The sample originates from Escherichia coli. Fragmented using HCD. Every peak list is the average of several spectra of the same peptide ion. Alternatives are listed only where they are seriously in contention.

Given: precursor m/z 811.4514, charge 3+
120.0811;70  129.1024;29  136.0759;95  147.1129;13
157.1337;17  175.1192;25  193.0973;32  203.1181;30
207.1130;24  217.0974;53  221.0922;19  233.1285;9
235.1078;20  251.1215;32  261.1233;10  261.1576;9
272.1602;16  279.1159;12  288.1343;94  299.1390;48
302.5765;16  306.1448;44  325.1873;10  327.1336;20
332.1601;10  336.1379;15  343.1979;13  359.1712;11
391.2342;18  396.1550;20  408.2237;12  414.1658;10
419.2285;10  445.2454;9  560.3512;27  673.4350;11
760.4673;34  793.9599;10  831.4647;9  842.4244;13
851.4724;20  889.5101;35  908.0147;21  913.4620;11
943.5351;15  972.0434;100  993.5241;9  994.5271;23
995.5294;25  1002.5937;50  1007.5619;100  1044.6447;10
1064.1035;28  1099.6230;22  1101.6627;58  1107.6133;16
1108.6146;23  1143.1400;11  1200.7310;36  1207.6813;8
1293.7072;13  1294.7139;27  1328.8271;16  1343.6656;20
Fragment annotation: 175.1192 -> y1 +R, 560.3512 -> y5, 673.4350 -> y6 +L, 760.4673 -> y7 +S, 889.5101 -> y8 +E, 1002.5937 -> y9 +L, 1101.6627 -> y10 +V, 1200.7310 -> y11 +V, 1328.8271 -> y12 +K, 793.9599 -> y14 2+ +EE, 851.4724 -> y15 2+ +D, 908.0147 -> y16 2+ +I, 943.5351 -> y17 2+ +A, 972.0434 -> y18 2+ +G, 1007.5619 -> y19 2+ +A, 1064.1035 -> y20 2+ +L, 1099.6230 -> y21 2+ +A, 1143.1400 -> y22 2+ +S, 235.1078 -> b2 +FS, 306.1448 -> b3 +A, 419.2285 -> b4 +L, 217.0974 -> b2-H2O, 288.1343 -> b3-H2O, 207.1130 -> a2, 391.2342 -> a4, 272.1602 -> int SAL, 343.1979 -> int SALA, 120.0811 -> imm. F
Shortlist:
1. FSALAGAIDEEKVVLESLGSIKR [high, 99%]
Elemental formula: C108H182N28O35
Intensity explained: 59%
Bonds covered: 18 of 22
Order taken from the database: G19-K22